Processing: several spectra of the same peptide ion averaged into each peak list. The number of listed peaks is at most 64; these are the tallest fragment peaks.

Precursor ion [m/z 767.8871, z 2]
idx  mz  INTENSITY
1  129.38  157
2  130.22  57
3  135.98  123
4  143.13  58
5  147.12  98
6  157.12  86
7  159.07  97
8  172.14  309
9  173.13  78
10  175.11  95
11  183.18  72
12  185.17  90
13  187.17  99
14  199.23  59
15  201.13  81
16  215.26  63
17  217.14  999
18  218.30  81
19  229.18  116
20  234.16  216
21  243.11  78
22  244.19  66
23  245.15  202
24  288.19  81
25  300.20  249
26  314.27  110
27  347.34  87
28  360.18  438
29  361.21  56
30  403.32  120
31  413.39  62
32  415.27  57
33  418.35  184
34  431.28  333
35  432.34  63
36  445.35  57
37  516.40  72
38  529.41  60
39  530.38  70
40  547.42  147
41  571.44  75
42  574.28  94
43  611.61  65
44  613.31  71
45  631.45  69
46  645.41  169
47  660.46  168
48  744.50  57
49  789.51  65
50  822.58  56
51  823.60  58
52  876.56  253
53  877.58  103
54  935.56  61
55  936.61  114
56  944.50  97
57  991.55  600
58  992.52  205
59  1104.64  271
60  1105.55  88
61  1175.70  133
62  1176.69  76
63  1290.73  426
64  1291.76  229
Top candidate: MIDAIDSELEAISK
Conf.: 99%
Mods: none
Formula: C65H111N15O25S
Theoretical neutral mass: 1533.7596 Da
Intensity explained: 64%
Residues whose order the peaks leave open: M1-I2
Peak assignments: 217.14 a2, 991.55 y9, 360.18 b3, 1290.73 y12, 431.28 b4, 1104.64 y10, 876.56 y8, 1291.76 y12 13C, 234.16 y2, 992.52 y9 13C, 245.15 b2, 418.35 y4, 660.46 y6, 547.42 y5, 1175.70 y11, 403.32 a4, 877.58 y8 13C, 147.12 y1, 1105.55 y10 13C, 347.34 y3, 1176.69 y11 13C, 516.40 a5, 530.38 y5-NH3, 631.45 a6, 789.51 y7, 432.34 b4 13C, 413.39 b4-H2O, 529.41 y5-H2O, 361.21 b3 13C

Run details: The sample originates from Zea mays. Fragmentation mode: HCD. Fragment m/z values are accurate only to about 0.5.